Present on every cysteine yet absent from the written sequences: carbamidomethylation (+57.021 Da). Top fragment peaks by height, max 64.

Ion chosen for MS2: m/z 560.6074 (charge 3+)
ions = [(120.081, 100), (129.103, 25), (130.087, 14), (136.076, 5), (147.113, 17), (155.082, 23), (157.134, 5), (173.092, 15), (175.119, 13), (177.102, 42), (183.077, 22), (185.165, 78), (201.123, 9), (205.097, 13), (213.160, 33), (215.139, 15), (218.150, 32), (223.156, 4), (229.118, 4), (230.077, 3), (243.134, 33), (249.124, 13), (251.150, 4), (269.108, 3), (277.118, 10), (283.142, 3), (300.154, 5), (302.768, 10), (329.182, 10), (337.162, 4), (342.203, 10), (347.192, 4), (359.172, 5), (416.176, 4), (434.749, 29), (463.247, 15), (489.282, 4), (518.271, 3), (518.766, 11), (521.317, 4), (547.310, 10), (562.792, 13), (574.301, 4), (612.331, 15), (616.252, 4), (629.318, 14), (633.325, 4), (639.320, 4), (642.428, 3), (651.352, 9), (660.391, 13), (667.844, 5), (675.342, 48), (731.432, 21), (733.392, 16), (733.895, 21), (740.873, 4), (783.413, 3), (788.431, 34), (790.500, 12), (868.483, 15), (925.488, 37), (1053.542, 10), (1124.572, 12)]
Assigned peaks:
* 147.113 = y1 +K
* 218.150 = y2 +A
* 347.192 = y3 +E
* 547.310 = y5 +SI
* 660.391 = y6 +L
* 731.432 = y7 +A
* 868.483 = y8 +H
* 434.749 = y8^2
* 129.103 = y1-18
* 130.087 = y1-17
* 201.123 = y2-17
* 329.182 = y3-18
* 629.318 = y11-18^2
* 183.077 = b2-18
* 173.092 = a2
* 416.176 = int(FMH)
* 120.081 = immonium F
Top hit: EAGFEFMHALSIEAK 99%
Molecular formula: C76H114N18O23S
Monoisotopic mass: 1678.8025 Da
Precursor mass error: -1.3 ppm
Bonds covered: 7 of 14
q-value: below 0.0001
Precursor neutral mass: 1678.800 Da

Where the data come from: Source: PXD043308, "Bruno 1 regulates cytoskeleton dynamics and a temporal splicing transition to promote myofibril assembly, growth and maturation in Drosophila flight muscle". The biological source of the sample is Drosophila melanogaster. The sample: material: flight muscle. The digest was prepared with trypsin. Fragmentation: HCD; instrument: Q Exactive HF.